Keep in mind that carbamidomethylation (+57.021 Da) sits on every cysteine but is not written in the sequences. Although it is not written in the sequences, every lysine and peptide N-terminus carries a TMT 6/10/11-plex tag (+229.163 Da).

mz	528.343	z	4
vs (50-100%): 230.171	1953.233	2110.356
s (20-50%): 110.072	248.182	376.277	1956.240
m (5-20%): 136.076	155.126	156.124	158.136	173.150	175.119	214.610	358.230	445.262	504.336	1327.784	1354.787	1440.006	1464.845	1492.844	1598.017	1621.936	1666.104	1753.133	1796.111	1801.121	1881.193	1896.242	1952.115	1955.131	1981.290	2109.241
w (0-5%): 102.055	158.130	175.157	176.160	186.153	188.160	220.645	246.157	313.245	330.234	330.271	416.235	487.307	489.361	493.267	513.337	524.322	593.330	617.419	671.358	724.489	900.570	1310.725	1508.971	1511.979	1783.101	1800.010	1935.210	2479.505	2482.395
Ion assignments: 102.06 -> E immonium, 110.07 -> H immonium, 230.17 -> cleaved tag, 330.23 -> a1, 358.23 -> b1, 376.28 -> y1, 445.26 -> b2, 513.34 -> y2, 671.36 -> b4, 1440.01 -> y6, 1598.02 -> b8, 1666.10 -> y8, 1753.13 -> y9, 2110.36 -> prec
Interpretation: QSPELVKKHK, 98%
Chemical formula: C85[13C]16H172N20[15N]4O23
Theoretical neutral mass: 2109.3445 Da
From protein: Protein OS-9 (OS9, Q13438)

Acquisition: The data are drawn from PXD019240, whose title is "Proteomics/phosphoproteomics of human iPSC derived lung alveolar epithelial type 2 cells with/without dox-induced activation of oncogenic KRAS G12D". The sample was obtained from Homo sapiens. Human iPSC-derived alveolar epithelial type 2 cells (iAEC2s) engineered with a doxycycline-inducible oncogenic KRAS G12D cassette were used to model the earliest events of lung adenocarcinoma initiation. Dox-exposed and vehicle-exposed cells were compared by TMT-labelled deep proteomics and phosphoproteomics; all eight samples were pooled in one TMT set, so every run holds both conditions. Experimental condition: strain: iPSC line with NKX2-1 GFP and SFTPC tdTomato reporters; material: iPSC-derived alveolar epithelial type 2 cells; genotype: doxycycline-inducible KRAS G12D in AAVS1; extract: whole proteome; tmt mix: doxycycline vs vehicle. Enzymatic digestion was performed using trypsin. Instrument for these spectra: Q Exactive HF-X. Charge deconvolution was applied to those fragments whose charge was readable.